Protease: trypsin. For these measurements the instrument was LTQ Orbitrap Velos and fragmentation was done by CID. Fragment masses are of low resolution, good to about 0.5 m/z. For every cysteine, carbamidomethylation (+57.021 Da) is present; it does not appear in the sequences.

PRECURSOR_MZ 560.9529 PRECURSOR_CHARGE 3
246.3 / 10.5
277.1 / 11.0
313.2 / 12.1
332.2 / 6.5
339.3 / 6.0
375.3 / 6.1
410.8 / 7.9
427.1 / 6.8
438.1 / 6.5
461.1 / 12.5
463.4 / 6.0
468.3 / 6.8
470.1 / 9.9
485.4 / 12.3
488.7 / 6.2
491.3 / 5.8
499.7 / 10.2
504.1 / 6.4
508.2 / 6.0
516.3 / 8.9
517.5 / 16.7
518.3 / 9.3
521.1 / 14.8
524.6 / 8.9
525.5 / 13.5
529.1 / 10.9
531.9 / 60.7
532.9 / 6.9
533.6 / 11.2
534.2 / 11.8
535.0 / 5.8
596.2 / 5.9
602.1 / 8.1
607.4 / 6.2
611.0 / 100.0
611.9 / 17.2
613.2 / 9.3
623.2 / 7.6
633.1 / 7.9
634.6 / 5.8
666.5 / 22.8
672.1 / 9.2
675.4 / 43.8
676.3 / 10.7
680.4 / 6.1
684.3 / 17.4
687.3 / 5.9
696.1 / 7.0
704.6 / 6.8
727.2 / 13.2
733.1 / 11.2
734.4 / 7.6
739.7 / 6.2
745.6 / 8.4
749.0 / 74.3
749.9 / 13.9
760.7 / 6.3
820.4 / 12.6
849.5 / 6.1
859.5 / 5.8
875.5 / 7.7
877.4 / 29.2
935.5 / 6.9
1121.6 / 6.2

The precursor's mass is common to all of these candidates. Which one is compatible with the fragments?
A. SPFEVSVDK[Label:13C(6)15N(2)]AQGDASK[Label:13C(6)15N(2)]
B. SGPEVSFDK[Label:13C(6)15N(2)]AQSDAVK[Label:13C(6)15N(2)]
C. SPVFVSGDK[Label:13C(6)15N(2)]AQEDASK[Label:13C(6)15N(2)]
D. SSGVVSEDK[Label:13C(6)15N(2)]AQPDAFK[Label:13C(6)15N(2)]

Answer: A (SPFEVSVDK[Label:13C(6)15N(2)]AQGDASK[Label:13C(6)15N(2)]). Per candidate, the matched b and y ions number 17 for A, 2 for B, 5 for C and 5 for D.

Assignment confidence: 99%
Fragment annotation:
ion	m/z
y3	313.2
y6	613.2
y7	684.3
y8	820.4
y8(2+)	410.8
y9	935.5
y9(2+)	468.3
y11	1121.6
y12(2+)	611.0
y13(2+)	675.4
y14(2+)	749.0
y15(3+)	531.9
b3	332.2
b4	461.1
y6-NH3	596.2
y13-H2O(2+)	666.5
b9(2+) or y14(3+)	499.7